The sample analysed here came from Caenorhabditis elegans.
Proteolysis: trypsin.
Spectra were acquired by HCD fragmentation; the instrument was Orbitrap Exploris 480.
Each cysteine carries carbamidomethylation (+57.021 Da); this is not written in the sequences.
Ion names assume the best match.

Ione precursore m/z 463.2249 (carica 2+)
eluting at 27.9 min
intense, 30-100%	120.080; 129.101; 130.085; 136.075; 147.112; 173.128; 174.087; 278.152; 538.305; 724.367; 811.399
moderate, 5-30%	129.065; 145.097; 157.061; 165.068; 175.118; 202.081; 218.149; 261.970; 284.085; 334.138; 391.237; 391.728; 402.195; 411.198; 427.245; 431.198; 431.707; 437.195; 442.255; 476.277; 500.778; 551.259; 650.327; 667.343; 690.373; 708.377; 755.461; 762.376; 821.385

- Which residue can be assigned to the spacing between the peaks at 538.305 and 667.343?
  Observed 129.038, residue mass 129.043, matched to glutamate (E).

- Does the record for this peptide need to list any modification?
  The answer is no.

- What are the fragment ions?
  immonium F 120.080; y1-H2O 129.101; y1-NH3 130.085; y1 147.112; a2 174.087; b2 202.081; y2 278.152; int GEF 334.138; y3 391.237; y4 538.305; y5 667.343; y6 724.367; y7 811.399

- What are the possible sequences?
  NSGEFLMK, almost certain

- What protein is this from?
  Asparagine--tRNA ligase, cytoplasmic (nars-1, Q19722), residues 35 to 42.

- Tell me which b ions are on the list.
  b2.

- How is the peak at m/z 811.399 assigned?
  m/z 811.399 is due to y7, that is, the last 7 residues (SGEFLMK), charge 1+.